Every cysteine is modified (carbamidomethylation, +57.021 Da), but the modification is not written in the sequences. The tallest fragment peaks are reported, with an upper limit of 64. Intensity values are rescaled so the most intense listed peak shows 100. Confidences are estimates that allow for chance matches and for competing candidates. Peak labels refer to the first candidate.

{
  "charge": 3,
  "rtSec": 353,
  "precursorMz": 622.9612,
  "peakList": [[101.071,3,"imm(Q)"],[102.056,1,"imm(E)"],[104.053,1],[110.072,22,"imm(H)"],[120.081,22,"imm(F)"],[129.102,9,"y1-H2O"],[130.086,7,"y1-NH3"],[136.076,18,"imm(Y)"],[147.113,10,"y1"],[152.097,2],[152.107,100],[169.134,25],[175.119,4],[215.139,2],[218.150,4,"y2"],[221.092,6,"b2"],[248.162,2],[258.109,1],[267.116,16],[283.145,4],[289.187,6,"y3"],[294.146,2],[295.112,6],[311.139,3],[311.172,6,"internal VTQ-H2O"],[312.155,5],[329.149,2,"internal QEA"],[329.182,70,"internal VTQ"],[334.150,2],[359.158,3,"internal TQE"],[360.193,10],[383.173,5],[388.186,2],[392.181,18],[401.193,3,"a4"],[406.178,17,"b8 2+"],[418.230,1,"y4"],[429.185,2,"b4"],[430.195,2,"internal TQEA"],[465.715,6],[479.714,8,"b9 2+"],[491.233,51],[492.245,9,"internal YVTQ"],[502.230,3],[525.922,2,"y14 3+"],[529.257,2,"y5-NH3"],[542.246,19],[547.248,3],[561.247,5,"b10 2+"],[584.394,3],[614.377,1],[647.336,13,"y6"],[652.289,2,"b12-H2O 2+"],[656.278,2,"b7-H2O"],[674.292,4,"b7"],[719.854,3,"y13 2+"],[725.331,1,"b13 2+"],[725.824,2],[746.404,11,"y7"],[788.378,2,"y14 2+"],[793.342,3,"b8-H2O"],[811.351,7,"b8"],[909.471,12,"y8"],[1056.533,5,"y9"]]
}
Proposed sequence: YGAHGTSHFYVTQEAAK
Estimated confidence: 99%
Mods: none; Molecular formula: C84H119N23O26; Error: -4.2 ppm; Bonds covered: 12 of 16; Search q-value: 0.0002; Protein match: Acetate kinase (ackA, P0A6A5); Position in protein: 179-195; Protein's organism: Escherichia coli; Observed mass: 1865.862 Da; Stretches of unproven order: Y1-G2, G5-S7, T12-Q13

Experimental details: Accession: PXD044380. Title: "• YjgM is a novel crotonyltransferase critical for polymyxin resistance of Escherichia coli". Sample origin: Escherichia coli. The sample: material: whole-cell protein; genotype: wild type; extract: crotonyl-lysine peptide enrichment. Protein cleavage by trypsin. The spectra come from Q Exactive, and fragmentation was by HCD.